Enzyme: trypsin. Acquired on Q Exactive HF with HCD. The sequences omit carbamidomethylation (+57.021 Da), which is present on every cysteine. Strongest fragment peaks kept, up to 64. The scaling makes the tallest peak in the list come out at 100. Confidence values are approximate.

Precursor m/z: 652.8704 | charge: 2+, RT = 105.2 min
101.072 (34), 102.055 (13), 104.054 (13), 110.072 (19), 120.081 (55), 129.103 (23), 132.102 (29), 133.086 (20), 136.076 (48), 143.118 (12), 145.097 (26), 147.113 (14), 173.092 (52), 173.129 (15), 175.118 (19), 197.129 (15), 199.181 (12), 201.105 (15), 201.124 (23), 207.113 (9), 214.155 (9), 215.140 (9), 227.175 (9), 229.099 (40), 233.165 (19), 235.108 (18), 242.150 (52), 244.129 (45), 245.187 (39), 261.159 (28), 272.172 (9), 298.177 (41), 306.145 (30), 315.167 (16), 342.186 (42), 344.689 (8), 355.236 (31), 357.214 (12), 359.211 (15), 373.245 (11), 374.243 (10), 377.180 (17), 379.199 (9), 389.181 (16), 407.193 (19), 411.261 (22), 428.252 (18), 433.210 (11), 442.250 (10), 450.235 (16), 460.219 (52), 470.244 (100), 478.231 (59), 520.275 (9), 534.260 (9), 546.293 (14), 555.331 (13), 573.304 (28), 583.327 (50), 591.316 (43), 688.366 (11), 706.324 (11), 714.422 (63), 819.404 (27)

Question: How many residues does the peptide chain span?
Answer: 12 amino acid residues.

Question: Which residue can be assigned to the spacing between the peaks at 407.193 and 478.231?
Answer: gap=71.038; residue=alanine (A); residue mass=71.037

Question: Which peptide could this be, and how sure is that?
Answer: TAAYAIPMLQLL
ID confidence: 99%

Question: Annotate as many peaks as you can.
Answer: 101.072 = imm(Q) | 104.054 = imm(M) | 132.102 = y1 | 136.076 = imm(Y) | 145.097 = a2 | 173.092 = b2 | 227.175 = y2-H2O | 244.129 = b3 | 245.187 = y2 | 306.145 = int. AAY | 342.186 = int. IPM | 355.236 = y3-H2O | 373.245 = y3 | 377.180 = int. AAYA | 379.199 = a4 | 389.181 = b4-H2O | 407.193 = b4 | 450.235 = a5 | 460.219 = b5-H2O | 470.244 = int. PMLQ | 478.231 = b5 | 573.304 = b6-H2O | 583.327 = int. PMLQL | 591.316 = b6 | 688.366 = b7 | 714.422 = y6 | 819.404 = b8

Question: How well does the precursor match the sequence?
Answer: Using the theoretical m/z of 652.8678, one obtains an error of +4.0 ppm.